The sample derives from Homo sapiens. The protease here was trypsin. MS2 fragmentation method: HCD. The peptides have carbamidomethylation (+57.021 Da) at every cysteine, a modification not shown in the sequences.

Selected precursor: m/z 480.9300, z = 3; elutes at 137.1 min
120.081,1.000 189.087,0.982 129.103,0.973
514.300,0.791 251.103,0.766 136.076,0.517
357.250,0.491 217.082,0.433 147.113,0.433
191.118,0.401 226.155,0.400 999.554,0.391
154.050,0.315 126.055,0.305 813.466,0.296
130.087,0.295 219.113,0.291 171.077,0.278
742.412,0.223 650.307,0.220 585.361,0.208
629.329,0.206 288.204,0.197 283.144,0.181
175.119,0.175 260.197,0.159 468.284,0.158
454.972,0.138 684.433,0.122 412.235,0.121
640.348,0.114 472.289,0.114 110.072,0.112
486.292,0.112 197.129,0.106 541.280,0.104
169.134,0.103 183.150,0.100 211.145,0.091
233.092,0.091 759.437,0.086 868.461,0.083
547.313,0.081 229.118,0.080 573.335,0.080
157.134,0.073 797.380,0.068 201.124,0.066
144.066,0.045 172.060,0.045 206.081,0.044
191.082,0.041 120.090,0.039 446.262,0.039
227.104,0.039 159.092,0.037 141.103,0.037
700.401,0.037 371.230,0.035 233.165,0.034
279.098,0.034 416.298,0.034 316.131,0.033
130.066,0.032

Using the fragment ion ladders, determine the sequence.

At charge 3+, a precursor m/z of 480.9300 gives a neutral mass of 1439.768 Da.

y fragments, read from the C-terminus, starting with one water and one proton (19.018):
y1 147.113: +128.095 = K
y2 260.197: +113.084 = L/I
y3 357.250: +97.053 = P
y4 486.292: +129.042 = E
y5 585.361: +99.069 = V
y6 684.433: +99.072 = V
y7 813.466: +129.033 = E
y8 999.554: +186.088 = W
Mass difference, last y ion to MH+: 441.22 = residues not identified by this step

The steps fix [441.22]WEVVEPLK, where a mass stands for residues that they leave open. L is written for L/I.

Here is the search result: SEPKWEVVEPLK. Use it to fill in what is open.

441.22 = SEPK (calculated 441.222)
Peptide mass: 1439.766 Da (calculated).

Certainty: very strong, 99%
Fragment ions: {"y1-H2O+": 129.103, "y1-NH3+": 130.087, "y1+": 147.113, "imm W": 159.092, "a2+": 189.087, "b2+": 217.082, "y2+": 260.197, "y3+": 357.250, "int. PKW": 412.235, "y4-H2O+": 468.284, "y4+": 486.292, "int. EPKW": 541.280, "y5+": 585.361, "int. PKWEV": 640.348, "y6+": 684.433, "y7+": 813.466, "y8+": 999.554}